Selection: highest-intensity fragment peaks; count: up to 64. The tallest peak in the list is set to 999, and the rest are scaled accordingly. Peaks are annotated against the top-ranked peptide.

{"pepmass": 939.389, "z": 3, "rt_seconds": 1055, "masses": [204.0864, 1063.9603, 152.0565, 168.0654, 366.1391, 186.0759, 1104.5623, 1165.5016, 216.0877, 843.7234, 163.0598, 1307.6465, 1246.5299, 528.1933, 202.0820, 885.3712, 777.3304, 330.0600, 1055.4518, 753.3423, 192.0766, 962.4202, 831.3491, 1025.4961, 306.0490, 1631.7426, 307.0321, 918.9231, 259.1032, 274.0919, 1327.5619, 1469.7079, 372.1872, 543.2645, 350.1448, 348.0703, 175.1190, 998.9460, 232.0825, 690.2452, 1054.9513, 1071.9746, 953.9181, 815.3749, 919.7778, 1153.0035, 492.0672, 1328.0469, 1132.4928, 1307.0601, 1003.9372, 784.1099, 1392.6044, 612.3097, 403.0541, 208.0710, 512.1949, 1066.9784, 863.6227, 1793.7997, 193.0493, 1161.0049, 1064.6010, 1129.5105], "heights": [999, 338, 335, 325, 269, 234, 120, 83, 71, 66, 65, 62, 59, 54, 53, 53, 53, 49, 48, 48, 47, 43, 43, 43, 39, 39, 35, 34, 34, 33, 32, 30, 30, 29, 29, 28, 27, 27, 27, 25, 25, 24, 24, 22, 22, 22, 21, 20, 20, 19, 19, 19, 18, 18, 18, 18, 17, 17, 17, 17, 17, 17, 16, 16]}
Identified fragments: HexNAc-2H2O at 168.0654; y1 at 175.1190; HexNAc-H2O at 186.0759; b2 at 202.0820; HexNAc at 204.0864; b3 at 259.1032; HexHexNAc at 366.1391; b4 at 372.1872; Hex2HexNAc at 528.1933; y5 at 543.2645; Y2^3+ at 777.3304; y8 at 815.3749; Y3^3+ at 831.3491; Y4^3+ at 885.3712; Y0^2+ at 962.4202; Y1^2+ at 1063.9603; Y2^2+ at 1165.5016; Y3^2+ at 1246.5299; Y4^2+ at 1327.5619
Candidate: NSGLYTC(+57.02)QANNSASGHSR carrying about 892 Da of N-glycan of unsettled composition [strong]
Measured neutral mass: 2815.145 Da

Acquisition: The enzyme used for digestion was trypsin. Frag. method: HCD.